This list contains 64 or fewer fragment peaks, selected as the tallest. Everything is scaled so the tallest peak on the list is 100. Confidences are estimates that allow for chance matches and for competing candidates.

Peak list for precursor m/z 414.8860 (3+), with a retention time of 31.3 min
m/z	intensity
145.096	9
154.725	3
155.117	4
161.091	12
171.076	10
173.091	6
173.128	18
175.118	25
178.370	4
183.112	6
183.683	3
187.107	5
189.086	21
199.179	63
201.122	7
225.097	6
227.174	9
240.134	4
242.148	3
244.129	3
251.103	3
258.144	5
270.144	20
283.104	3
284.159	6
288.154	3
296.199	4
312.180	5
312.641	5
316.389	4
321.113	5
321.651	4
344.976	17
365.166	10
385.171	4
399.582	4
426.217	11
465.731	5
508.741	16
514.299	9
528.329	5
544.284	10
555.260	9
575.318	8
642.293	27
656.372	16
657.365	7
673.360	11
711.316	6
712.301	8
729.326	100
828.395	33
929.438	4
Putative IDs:
1. IISTVSSENHR, probability 99%
Modified residues: none; Elemental formula: C51H87N17O19; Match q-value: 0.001; Observed mass: 1241.636 Da; Stretches of unproven order: none
Annotated peaks: y(6) = 729.326 | a(2) = 199.179 | y(7) = 828.395 | y(5) = 642.293 | y(1) = 175.118 | internal ST = 189.086 | internal STV-H2O = 270.144 | internal IS-CO = 173.128 | y(9)^2 = 508.741 | internal ST-CO = 161.091 | y(3) = 426.217 | y(6)^2 = 365.166 | internal ST-H2O = 171.076 | b(2) = 227.174 | y(4) = 555.260 | y(6)-NH3 = 712.301 | internal IS = 201.122 | y(6)-H2O = 711.316 | internal IS-H2O = 183.112 | y(2) = 312.180 | internal VS = 187.107 | y(5)-H2O^2 = 312.641 | y(5)^2 = 321.651 | y(8) = 929.438 | b(3)-H2O = 296.199 | internal STV = 288.154

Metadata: Sampled organism(s): Arabidopsis thaliana. The protease used was trypsin.